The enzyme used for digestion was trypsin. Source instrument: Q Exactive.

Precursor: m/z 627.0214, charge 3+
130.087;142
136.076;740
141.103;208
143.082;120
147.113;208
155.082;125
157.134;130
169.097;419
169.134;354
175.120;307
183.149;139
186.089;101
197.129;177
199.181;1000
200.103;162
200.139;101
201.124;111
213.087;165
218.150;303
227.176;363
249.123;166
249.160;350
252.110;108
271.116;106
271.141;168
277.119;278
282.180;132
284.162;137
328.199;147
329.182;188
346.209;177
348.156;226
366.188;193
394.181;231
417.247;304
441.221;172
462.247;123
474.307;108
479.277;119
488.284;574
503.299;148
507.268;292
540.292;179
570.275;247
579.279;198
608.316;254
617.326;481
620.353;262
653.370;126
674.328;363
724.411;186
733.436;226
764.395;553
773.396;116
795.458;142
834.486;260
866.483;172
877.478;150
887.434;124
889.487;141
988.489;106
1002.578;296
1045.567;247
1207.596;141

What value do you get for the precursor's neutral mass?
Take the m/z, subtract 1.00728, multiply what remains by 3, and you get 1878.042 Da.

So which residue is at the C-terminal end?
Lysine (K).

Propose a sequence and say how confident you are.
LLAANHLTPAIFEAAQAK
Certainty: secure, 99%

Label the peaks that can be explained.
130.087 = y1-NH3; 147.113 = y1; 199.181 = a2; 200.139 = y2-H2O; 201.124 = y2-NH3; 218.150 = y2; 227.176 = b2; 271.141 = AAQ internal; 282.180 = PAI internal; 328.199 = y3-H2O; 329.182 = y3-NH3; 346.209 = y3; 348.156 = FEA internal; 394.181 = AANH internal; 417.247 = y4; 488.284 = y5; 617.326 = y6; 620.353 = b6; 733.436 = b7; 764.395 = y7; 834.486 = b8; 877.478 = y8; 1002.578 = b10; 1045.567 = y10

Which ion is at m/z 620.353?
The peak at m/z 620.353 is assigned to b6, which represents the first 6 residues (LLAANH), charge 1+.

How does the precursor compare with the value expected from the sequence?
By calculation the m/z is 627.0194, which means an error of +3.2 ppm.